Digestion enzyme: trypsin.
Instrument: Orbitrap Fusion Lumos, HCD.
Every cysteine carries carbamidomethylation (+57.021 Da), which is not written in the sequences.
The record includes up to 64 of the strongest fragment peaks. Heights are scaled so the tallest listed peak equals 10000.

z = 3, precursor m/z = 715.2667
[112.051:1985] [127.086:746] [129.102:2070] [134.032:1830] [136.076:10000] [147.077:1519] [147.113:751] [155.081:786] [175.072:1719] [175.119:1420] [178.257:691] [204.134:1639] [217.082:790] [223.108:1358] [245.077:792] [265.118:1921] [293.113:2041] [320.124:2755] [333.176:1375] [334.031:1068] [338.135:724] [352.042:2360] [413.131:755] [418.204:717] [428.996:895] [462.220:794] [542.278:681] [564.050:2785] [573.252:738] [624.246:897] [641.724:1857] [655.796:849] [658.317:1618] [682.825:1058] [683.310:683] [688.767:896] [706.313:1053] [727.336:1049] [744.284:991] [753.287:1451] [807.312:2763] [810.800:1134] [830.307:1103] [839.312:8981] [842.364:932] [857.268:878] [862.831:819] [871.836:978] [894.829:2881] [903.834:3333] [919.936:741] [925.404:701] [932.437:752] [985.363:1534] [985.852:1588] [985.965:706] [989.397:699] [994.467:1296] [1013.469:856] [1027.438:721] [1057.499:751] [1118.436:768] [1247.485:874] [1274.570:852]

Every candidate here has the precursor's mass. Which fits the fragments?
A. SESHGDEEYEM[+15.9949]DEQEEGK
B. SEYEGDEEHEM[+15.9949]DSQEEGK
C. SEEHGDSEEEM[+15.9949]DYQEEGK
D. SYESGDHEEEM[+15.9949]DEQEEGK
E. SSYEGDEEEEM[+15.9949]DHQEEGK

E, sequence SSYEGDEEEEM[+15.9949]DHQEEGK.

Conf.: firm
Ion assignments: 147.113 [y1] | 204.134 [y2] | 333.176 [y3] | 462.220 [y4] | 727.336 [y6] | 842.364 [y7] | 989.397 [y8] | 1118.436 [y9] | 1247.485 [y10] | 624.246 [y10^2+] | 688.767 [y11^2+] | 753.287 [y12^2+] | 810.800 [y13^2+] | 839.312 [y14^2+] | 903.834 [y15^2+] | 985.363 [y16^2+] | 175.072 [b2] | 338.135 [b3] | 129.102 [y1-H2O] | 573.252 [y5-NH3] | 925.404 [y8-CH4SO] | 744.284 [y12-H2O^2+] | 807.312 [y14-CH4SO^2+] | 830.307 [y14-H2O^2+] | 871.836 [y15-CH4SO^2+] | 894.829 [y15-H2O^2+] | 320.124 [b3-H2O] | 147.077 [a2] | 217.082 [int. DE-CO] | 245.077 [int. DE] | 265.118 [int. YE-CO] | 293.113 [int. YE] | 136.076 [immonium Y]